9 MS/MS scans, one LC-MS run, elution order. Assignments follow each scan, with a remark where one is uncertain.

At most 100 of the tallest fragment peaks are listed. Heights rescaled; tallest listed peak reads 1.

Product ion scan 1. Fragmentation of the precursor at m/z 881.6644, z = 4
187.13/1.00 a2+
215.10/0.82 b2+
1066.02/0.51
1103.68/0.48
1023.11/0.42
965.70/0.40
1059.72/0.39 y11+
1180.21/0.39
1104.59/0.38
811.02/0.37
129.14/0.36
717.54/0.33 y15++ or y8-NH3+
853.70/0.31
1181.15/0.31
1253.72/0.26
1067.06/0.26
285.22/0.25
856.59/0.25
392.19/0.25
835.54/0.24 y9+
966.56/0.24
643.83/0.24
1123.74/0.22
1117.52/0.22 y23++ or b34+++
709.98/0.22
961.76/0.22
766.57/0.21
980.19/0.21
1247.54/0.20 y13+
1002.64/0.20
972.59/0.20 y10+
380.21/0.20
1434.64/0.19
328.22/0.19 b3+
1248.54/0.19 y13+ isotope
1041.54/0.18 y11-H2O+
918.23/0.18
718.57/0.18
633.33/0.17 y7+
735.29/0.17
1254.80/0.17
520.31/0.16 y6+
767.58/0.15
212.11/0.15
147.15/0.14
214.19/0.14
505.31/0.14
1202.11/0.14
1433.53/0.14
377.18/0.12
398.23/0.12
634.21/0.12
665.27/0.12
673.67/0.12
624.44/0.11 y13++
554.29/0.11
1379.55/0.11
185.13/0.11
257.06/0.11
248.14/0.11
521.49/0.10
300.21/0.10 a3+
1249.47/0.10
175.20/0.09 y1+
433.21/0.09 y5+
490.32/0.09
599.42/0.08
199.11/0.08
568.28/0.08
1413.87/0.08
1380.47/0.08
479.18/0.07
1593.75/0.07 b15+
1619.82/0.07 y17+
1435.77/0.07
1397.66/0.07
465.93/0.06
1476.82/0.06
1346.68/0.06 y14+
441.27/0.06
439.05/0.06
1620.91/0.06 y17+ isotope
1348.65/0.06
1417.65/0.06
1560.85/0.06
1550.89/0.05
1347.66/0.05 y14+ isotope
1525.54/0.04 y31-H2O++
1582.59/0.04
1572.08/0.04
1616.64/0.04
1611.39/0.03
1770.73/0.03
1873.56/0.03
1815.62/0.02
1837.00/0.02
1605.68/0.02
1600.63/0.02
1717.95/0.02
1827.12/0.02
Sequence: TLLEGEESRMSGECAPN(+0.98)VSVSVSTSHTTISGGGSR
Posterior probability: 30%
Runners-up: TLLEGEESRMSGECAPNVSVSVSTSHTTISGGGSR selected as M+1 (prob. 15%)
Deamidation and a 13C precursor both add about 1 Da.

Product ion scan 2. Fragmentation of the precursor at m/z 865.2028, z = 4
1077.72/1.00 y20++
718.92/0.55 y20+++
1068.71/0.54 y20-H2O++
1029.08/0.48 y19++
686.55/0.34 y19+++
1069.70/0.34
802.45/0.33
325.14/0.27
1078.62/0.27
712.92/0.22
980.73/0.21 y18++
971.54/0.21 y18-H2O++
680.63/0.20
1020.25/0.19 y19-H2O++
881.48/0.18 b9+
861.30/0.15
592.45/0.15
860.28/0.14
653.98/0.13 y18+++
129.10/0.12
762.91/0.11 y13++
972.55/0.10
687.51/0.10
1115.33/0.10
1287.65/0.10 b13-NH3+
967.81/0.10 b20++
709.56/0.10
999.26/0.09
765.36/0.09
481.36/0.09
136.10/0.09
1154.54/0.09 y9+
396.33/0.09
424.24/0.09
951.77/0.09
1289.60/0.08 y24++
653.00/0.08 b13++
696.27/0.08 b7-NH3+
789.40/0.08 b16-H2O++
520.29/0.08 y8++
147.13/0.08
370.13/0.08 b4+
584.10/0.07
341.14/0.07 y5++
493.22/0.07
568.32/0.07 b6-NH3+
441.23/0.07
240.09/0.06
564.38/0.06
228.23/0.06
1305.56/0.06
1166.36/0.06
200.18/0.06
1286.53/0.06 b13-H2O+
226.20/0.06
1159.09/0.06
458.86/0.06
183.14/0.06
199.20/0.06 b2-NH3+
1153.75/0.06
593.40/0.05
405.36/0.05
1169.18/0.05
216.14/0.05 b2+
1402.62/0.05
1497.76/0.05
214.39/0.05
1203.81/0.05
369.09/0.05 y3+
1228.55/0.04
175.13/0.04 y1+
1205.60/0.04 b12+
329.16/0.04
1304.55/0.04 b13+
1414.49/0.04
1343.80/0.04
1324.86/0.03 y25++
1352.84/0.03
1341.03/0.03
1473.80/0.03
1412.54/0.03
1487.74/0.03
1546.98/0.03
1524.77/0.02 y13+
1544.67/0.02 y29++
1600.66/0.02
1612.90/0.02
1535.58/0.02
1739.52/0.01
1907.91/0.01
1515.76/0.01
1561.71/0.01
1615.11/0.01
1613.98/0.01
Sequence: QSGPQSQPAPLNVPPPAAPVLGTVN(+0.98)DENRRPPR
Posterior probability: 60%
Runners-up: QSGPQSQPAPLNVPPPAAPVLGTVNDEN(+0.98)RRPPR (prob. 30%)
Same sequence; the site is what is uncertain.

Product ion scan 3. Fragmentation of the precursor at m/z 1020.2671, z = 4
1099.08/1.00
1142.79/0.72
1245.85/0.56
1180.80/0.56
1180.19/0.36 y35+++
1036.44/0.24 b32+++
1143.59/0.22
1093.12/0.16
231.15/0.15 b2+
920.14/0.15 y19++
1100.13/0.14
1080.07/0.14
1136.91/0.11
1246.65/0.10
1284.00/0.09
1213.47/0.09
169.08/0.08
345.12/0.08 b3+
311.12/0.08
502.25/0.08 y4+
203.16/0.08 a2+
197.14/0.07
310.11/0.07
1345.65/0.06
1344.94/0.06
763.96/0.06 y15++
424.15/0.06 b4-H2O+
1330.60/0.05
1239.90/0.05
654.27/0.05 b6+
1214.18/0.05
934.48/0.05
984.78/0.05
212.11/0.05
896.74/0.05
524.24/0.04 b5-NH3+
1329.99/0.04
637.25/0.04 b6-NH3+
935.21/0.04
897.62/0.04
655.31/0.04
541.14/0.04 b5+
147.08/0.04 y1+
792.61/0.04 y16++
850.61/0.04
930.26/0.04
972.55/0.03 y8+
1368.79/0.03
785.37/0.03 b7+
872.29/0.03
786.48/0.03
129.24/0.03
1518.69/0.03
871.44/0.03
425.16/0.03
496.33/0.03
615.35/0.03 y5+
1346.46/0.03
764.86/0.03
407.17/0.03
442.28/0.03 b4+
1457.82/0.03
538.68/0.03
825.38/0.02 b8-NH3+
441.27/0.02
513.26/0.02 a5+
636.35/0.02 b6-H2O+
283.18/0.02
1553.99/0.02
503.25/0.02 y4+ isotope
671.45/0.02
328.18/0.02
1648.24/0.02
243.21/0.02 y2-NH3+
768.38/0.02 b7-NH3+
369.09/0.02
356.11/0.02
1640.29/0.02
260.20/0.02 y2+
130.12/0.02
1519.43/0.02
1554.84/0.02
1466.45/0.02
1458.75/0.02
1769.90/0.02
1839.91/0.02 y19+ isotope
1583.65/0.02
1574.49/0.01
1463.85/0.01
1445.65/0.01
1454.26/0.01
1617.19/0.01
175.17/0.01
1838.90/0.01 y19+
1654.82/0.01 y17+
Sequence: TENPVLMGMSSQN(+0.98)GQLRGPLKPSAGPGGGGTQTQQINQLK
Posterior probability: 65%
Runners-up: TENPVLMGMSSQ(+0.98)NGQLRGPLKPSAGPGGGGTQTQQINQLK (prob. 10%); TENPVLMGMSSQNGQ(+0.98)LRGPLKPSAGPGGGGTQTQQINQLK (prob. 10%); TENPVLMGMSSQNGQLR(+0.98)GPLKPSAGPGGGGTQTQQINQLK (prob. 5%)
Same sequence; the site is what is uncertain.

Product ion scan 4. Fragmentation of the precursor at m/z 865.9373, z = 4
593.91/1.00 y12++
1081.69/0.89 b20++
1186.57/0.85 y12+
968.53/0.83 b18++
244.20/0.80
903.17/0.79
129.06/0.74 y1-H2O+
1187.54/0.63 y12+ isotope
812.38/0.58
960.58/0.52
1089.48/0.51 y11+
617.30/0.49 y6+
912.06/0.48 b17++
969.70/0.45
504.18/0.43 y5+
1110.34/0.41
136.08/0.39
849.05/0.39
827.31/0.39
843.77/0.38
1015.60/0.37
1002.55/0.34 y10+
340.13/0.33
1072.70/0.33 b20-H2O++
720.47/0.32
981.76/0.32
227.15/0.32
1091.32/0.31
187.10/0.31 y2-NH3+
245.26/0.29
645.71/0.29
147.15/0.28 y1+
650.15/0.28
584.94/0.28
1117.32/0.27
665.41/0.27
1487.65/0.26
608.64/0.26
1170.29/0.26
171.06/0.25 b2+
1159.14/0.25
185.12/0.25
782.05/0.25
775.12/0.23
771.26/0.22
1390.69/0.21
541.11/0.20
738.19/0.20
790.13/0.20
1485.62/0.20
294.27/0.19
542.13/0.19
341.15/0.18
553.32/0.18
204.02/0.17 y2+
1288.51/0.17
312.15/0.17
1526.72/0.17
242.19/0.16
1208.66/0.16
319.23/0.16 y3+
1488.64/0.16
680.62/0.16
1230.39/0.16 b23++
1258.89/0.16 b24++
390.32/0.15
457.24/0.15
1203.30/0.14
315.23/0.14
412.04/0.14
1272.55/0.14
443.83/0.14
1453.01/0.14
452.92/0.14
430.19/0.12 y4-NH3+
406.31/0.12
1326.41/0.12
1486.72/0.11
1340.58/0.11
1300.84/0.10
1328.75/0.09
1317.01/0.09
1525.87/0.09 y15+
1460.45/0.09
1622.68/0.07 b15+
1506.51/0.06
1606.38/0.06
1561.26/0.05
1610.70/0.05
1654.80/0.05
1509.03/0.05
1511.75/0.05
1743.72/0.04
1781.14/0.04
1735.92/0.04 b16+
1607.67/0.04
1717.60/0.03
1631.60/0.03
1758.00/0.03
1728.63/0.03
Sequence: AVLGNKEHQSEN(+0.98)GQEISLPELPSGQTVIGQDGK
Posterior probability: 70%
Runners-up: AVLGNKEHQSENGQ(+0.98)EISLPELPSGQTVIGQDGK (prob. 10%); AVLGNKEHQ(+0.98)SENGQEISLPELPSGQTVIGQDGK (prob. 10%); AVLGN(+0.98)KEHQSENGQEISLPELPSGQTVIGQDGK (prob. 5%)
Same sequence; the site is what is uncertain.

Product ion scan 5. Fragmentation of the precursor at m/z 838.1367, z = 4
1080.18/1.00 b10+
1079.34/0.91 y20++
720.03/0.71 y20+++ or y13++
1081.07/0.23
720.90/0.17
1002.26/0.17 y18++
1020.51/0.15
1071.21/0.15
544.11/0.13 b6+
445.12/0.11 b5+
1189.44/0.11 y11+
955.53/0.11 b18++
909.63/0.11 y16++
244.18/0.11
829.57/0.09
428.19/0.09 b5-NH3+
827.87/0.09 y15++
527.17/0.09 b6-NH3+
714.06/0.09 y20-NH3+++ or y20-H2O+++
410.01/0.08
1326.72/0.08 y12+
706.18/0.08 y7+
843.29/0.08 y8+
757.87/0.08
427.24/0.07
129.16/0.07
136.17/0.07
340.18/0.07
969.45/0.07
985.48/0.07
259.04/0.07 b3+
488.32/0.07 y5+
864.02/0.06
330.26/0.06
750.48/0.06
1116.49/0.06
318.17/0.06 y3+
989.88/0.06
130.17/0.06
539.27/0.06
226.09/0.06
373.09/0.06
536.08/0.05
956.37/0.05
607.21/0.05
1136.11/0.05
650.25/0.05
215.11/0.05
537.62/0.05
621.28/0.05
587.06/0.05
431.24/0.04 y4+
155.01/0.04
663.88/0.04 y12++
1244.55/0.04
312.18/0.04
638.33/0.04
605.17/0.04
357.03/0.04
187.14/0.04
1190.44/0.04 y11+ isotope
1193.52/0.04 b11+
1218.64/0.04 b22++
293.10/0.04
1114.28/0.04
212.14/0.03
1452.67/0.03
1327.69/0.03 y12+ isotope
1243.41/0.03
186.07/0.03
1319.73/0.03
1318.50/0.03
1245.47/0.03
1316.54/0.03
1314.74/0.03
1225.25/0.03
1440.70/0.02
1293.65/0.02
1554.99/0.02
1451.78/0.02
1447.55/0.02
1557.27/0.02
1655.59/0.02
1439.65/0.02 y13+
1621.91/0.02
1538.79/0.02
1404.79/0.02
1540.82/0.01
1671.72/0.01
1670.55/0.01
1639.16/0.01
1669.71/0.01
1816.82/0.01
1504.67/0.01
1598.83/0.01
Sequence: SGNADVYEN(+0.98)EIPGGQYTNLHFQAHSMGLGNK
Posterior probability: 80%
Runners-up: SGNADVYENEIPGGQ(+0.98)YTNLHFQAHSMGLGNK (prob. 5%)
Same sequence; the site is what is uncertain.

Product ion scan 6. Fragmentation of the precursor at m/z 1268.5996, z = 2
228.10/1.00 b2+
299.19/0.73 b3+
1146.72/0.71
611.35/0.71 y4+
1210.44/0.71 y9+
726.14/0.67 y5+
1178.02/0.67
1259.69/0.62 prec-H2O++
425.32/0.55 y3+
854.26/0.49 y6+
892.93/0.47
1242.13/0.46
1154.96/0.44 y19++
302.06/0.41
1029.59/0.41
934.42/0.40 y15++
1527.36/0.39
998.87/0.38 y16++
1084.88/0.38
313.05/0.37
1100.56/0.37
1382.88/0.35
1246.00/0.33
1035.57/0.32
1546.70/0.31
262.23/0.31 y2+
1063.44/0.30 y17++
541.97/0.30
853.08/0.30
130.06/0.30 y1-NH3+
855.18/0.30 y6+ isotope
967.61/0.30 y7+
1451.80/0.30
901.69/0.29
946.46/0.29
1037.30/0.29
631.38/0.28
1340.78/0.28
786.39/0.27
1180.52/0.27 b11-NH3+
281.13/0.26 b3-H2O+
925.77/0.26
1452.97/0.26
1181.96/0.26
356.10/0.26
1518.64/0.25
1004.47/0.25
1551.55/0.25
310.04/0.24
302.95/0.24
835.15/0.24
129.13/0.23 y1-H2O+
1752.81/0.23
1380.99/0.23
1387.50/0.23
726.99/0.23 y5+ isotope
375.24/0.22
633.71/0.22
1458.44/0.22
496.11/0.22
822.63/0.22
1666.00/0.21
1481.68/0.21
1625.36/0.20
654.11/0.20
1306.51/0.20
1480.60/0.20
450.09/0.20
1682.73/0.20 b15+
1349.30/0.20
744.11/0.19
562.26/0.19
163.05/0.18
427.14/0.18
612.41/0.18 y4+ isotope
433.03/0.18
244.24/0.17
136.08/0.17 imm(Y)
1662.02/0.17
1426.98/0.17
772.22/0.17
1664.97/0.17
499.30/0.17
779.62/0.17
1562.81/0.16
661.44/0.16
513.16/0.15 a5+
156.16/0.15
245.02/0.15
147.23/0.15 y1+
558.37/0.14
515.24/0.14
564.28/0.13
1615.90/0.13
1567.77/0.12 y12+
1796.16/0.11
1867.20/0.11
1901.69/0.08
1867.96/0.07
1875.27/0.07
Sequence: VQALEEANNDLEN(+0.98)KIQDWYDK
Posterior probability: 95%
Chemical formula: C110H166N28O41 | Explained intensity: 36% | Residues whose order the peaks leave open: V1-Q2, A7-N9, D10-E12, N13-K14

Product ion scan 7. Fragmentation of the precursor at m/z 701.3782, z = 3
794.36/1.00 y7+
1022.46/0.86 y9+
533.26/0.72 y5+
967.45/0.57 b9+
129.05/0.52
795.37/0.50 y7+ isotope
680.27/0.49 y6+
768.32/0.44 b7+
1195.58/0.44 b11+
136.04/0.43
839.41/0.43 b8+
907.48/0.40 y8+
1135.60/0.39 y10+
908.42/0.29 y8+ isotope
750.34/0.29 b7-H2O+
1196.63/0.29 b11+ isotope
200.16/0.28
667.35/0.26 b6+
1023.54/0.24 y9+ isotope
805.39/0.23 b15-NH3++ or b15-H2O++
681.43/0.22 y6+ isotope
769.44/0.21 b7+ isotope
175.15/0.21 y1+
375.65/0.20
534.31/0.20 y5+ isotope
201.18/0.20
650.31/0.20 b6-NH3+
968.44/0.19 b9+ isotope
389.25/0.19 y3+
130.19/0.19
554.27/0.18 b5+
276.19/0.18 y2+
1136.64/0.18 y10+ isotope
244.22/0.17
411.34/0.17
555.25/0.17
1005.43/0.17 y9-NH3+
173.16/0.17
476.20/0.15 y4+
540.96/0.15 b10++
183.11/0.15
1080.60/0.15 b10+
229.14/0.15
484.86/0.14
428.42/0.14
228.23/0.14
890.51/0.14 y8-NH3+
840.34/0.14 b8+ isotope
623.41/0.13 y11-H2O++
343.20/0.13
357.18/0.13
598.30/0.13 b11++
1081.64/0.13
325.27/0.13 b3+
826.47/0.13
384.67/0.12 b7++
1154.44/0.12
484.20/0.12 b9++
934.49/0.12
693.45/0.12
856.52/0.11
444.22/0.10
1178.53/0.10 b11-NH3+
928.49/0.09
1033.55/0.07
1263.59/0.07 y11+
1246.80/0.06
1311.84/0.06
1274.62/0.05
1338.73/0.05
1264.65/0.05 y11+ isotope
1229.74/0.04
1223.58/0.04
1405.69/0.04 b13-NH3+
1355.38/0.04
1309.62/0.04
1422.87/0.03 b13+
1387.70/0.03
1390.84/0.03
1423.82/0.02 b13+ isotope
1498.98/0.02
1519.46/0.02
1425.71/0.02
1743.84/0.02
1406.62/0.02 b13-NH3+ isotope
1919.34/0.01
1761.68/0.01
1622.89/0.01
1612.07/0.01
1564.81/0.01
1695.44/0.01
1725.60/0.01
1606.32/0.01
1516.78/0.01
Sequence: KPVNDITAQLDINFGSLTR
Posterior probability: 99%
Chemical formula: C92H152N26O30 | Explained intensity: 70% | Residues whose order the peaks leave open: K1-V3, N4-D5

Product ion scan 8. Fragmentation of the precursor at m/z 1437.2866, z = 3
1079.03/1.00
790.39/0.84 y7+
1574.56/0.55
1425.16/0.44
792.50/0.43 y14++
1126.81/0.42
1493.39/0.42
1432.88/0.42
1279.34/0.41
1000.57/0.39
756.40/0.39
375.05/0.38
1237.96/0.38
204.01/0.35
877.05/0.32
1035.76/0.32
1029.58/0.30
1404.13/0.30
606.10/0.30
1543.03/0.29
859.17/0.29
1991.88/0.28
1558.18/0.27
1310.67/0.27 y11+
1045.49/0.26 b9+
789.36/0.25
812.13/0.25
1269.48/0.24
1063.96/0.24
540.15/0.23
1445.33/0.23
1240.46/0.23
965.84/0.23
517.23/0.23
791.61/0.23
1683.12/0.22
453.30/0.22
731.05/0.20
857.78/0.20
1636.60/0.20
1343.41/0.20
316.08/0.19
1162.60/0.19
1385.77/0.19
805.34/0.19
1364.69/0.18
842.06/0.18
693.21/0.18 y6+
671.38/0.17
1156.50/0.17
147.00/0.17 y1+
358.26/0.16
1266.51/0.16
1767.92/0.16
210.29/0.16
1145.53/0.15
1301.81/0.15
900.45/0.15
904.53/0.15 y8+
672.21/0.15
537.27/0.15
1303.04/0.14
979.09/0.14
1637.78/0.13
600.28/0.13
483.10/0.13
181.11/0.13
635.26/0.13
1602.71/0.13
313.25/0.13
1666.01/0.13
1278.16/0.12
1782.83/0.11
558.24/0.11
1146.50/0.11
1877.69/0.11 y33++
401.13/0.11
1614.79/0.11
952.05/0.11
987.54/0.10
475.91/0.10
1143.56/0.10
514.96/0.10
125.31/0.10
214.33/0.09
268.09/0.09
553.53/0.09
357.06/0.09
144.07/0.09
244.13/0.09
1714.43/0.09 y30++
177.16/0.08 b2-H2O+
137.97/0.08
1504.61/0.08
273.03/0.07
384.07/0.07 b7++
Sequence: HGVDFNPDYVDPTEETSSYPNYPTASDDYQNPPFTNSK selected as M+1
Posterior probability: 45%
Runners-up: HGVDFNPDYVDPTEETSSYPN(+0.98)YPTASDDYQNPPFTNSK (prob. 10%); HGVDFN(+0.98)PDYVDPTEETSSYPNYPTASDDYQNPPFTNSK (prob. 5%)
Deamidation and a 13C precursor both add about 1 Da.

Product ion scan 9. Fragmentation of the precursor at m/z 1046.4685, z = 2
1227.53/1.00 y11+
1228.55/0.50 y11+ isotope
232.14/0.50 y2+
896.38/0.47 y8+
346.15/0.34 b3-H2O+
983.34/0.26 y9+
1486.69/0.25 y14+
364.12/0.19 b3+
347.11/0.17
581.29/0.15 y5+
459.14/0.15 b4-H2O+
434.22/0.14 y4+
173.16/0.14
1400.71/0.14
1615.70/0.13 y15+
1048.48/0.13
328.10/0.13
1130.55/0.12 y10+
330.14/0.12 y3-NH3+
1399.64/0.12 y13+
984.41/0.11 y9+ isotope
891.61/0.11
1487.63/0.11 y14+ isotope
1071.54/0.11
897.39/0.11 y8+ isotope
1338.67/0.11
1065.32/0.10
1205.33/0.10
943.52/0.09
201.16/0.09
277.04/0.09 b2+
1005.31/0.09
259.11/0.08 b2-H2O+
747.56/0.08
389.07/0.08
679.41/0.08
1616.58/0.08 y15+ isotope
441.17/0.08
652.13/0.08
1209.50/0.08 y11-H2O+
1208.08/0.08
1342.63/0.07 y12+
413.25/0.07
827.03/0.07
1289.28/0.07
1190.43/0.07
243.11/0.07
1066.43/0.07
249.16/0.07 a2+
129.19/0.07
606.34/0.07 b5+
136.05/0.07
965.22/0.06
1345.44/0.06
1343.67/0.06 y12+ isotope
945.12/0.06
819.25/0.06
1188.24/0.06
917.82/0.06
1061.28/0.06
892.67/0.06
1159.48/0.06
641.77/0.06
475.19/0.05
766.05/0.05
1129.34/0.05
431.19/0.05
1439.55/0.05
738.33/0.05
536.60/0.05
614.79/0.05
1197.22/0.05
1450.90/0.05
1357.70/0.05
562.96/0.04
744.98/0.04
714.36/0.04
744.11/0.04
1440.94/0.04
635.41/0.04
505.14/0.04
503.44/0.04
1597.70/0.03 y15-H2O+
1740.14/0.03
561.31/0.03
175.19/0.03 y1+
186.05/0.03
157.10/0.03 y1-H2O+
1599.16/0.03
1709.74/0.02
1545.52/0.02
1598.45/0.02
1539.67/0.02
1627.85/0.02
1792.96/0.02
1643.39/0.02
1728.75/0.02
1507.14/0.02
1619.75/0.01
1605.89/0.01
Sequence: EFSIESGDPFSPFAFSN(+0.98)GR
Posterior probability: 99%
Chemical formula: C95H130N22O32 | Explained intensity: 56% | Residues whose order the peaks leave open: E1-F2, P12-A14, S16-N17

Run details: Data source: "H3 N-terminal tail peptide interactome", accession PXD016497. Organism(s): Xenopus laevis. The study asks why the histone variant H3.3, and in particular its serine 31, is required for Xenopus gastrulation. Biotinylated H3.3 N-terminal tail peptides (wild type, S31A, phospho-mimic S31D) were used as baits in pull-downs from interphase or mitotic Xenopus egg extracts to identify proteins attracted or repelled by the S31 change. Proteins were digested with trypsin. Fragment spectra were generated by HCD and measured on Orbitrap Fusion. The fragment scans are low resolution (about ±0.5 m/z).